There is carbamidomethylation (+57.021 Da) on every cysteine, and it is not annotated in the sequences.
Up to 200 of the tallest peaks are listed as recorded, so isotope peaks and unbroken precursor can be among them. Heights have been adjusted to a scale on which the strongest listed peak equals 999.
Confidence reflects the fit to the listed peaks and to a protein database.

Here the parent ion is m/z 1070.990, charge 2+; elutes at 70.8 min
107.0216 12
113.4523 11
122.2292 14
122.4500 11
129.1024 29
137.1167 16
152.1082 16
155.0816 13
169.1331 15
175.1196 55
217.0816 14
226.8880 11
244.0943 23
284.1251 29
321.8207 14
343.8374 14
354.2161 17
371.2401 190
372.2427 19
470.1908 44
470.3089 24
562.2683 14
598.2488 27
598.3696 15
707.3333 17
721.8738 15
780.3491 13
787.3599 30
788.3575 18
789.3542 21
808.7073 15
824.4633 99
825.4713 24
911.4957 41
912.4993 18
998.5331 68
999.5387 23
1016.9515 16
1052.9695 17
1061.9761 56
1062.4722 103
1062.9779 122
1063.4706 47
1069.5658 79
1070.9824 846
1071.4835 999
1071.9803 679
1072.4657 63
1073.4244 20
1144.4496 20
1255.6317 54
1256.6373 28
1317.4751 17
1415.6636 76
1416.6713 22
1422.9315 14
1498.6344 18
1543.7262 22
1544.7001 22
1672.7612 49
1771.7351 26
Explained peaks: b2 (155.0816), y1 (175.1196), int. GEG (244.0943), b3 (284.1251), y3-NH3 (354.2161), y3 (371.2401), y3 13C (372.2427), b5 (470.1908), y4 (470.3089), b6 (598.2488), y5 (598.3696), y7 (824.4633), y7 13C (825.4713), y8 (911.4957), y8 13C (912.4993), y9 (998.5331), y9 13C (999.5387), parent-H2O 2+ (1061.9761), parent-NH3 2+ (1062.4722), parent-NH3 2+ 13C (1062.9779), parent-NH3 2+ 13C2 (1063.4706), parent 2+ (1070.9824), parent 2+ 13C (1071.4835), parent 2+ 13C2 (1071.9803), y12 (1255.6317), y12 13C (1256.6373), y13 (1415.6636), y13 13C (1416.6713), y14 (1543.7262)
Interpretation: PGEGEQQCGEASSPEQVPVR
Reliability: 0.99
Molecular formula: C86H137N27O35S; Calculated mass: 2139.9491 Da; Share of listed intensity explained: 85%; Bonds covered: 13 of 19; Protein match: Protein tyrosine phosphatase receptor type C-associated protein (PTPRCAP, Q14761); Protein positions: 127-146; Protein's organism: Homo sapiens

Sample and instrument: The origin of the sample is Homo sapiens. Experimental condition: material: formalin-fixed paraffin-embedded tumor tissue; clinical group: diffuse large B-cell lymphoma; mixed: patient tumor and super-SILAC cell line standard; extract: tryptic peptides, strong anion exchange fractionation. Note that fragmentation was by HCD.